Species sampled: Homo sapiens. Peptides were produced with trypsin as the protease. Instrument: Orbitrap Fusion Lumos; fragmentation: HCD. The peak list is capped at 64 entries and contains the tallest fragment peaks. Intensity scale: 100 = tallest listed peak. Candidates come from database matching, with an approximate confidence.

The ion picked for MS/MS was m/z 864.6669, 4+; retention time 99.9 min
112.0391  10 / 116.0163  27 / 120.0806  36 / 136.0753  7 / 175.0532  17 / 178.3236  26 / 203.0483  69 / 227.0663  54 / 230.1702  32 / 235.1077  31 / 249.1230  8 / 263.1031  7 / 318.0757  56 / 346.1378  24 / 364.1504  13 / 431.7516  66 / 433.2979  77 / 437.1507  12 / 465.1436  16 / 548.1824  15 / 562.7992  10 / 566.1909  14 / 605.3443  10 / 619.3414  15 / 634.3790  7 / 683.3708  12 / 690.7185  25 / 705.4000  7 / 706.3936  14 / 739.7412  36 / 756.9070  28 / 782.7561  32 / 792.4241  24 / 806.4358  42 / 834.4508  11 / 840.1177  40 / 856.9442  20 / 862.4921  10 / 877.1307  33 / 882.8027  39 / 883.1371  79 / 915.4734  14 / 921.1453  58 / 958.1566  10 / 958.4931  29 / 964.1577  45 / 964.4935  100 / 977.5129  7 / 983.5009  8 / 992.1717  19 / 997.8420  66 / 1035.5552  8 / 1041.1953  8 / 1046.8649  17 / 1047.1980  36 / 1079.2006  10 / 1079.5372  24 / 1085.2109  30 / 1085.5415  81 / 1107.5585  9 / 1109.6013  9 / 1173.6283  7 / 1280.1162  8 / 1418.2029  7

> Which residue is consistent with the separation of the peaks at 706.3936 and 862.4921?
It works out to 156.0985, which fits arginine (R) (residue mass 156.1011).

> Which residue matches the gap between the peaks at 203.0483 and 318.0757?
The two peaks differ by 115.0274; this matches aspartate (D), residue mass 115.0269.

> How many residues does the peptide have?
Peptide length = 25 residues.

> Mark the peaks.
120.0806 imm F; 175.0532 a1; 203.0483 b1; 230.1702 cleaved tag; 235.1077 internal-DF-CO; 249.1230 internal-FT; 263.1031 internal-DF; 318.0757 b2; 346.1378 internal-DFT-H2O; 364.1504 internal-DFT; 431.7516 y6++; 433.2979 y2; 437.1507 a3; 465.1436 b3; 548.1824 b4-H2O; 562.7992 y8++; 566.1909 b4; 605.3443 y4; 619.3414 y9++; 634.3790 internal-EFK(tmt); 683.3708 y10++; 690.7185 y14+++; 706.3936 y5; 739.7412 y15+++; 756.9070 y11++; 782.7561 y16+++; 792.4241 y12++; 806.4358 y17+++; 840.1177 y18+++; 856.9442 y13++; 862.4921 y6; 882.8027 y19+++; 883.1371 y19+++ 13C; 921.1453 y20+++; 964.1577 y21+++; 964.4935 y21+++ 13C; 977.5129 y7; 997.8420 y22+++; 1046.8649 y23+++; 1047.1980 y23+++ 13C; 1085.2109 y24+++; 1085.5415 y24+++ 13C; 1107.5585 y8-NH3; 1173.6283 y16++

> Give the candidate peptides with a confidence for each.
(ac)-C(cam)DFTEDQTAEFK(tmt)EAFQLFDRTGDGK(tmt)
Assignment confidence: secure, 99%

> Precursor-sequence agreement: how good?
Calc. m/z 864.6671, error -0.2 ppm.

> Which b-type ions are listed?
b1, b2, b3 and b4.